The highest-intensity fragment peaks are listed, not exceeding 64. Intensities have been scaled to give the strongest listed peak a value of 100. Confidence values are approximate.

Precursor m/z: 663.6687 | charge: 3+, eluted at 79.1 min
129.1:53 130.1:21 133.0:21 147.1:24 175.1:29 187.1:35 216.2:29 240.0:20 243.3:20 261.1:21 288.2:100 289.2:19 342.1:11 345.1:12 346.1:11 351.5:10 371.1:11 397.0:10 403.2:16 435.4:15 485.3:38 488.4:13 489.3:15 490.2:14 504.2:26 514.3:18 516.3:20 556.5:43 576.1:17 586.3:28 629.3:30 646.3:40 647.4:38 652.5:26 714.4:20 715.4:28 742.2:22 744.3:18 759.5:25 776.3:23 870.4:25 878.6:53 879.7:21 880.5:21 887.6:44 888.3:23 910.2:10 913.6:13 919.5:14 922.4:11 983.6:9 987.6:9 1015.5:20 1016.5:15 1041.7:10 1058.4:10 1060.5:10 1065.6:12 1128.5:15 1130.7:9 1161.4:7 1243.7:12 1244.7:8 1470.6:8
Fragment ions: y1 +R (175.1), y2 +I (288.2), y3 +D (403.2), y4 +L (516.3), y5 +L (629.3), y8 +EEK (1015.5), y9 +L (1128.5), y10 +D (1243.7), y11++ +W (715.4), y14++ +QES (887.6), b2 +SQ (216.2), y14-H2O++ (878.6), y8 isotope (1016.5), y10 isotope (1244.7)
What it could be:
1. SQQESWDLEEKLLDIR	firm, 99%
Modifications: none
Formula: C86H137N23O31
Monoisotopic mass: 1987.9851 Da
Intensity explained: 30%
Bond coverage: 10 of 15
Source protein: Centromere protein H (CENPH, Q9H3R5)
Protein's organism: Homo sapiens
Residues the ladder does not order: S1-Q2, Q3-S5, E9-K11

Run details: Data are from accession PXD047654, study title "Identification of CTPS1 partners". Organism(s): Homo sapiens. The sample: strain: HEK293T; material: cells; extract: GFP-Trap immunoprecipitate, on-bead tryptic digest. Enzymatic digestion was performed using trypsin. Mass spectrometer Orbitrap Fusion, fragmentation HCD. Fragments were measured at unit resolution, so match them within 0.5 m/z.